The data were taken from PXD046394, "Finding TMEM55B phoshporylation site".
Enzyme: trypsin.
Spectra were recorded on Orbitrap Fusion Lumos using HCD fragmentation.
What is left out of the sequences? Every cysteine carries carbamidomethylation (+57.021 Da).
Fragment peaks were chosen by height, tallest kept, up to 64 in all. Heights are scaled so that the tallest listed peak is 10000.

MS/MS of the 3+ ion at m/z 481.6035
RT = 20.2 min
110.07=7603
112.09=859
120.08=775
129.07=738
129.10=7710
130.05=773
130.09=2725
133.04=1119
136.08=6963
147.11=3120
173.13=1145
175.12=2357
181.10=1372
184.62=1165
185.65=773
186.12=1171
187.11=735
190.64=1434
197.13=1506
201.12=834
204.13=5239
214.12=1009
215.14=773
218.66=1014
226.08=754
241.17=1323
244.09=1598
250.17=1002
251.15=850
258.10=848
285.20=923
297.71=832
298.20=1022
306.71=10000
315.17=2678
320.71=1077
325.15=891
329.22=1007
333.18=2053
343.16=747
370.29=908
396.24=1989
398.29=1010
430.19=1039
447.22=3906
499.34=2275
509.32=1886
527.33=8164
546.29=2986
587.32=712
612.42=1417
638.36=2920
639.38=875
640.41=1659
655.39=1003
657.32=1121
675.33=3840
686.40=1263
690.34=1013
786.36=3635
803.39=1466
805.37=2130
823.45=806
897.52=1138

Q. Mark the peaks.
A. 112.09 imm. R-NH3, 129.10 y1-H2O, 130.09 y1-NH3, 147.11 y1, 186.12 y2-H2O, 187.11 y2-NH3, 190.64 b3-H2O^2+, 204.13 y2, 214.12 int. VN, 226.08 int. NE-H2O, 244.09 int. NE, 285.20 b2, 315.17 y3-H2O, 320.71 b5^2+, 325.15 int. EVN-H2O, 333.18 y3, 343.16 int. EVN, 370.29 a3, 398.29 b3, 430.19 y4-NH3, 447.22 y4, 499.34 a4, 509.32 b4-H2O, 527.33 b4, 546.29 y5, 612.42 a5, 640.41 b5, 657.32 y6-H2O, 675.33 y6, 786.36 y7-NH3, 803.39 y7, 897.52 b7

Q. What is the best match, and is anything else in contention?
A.
* RKIEIQEVNEGK, 99%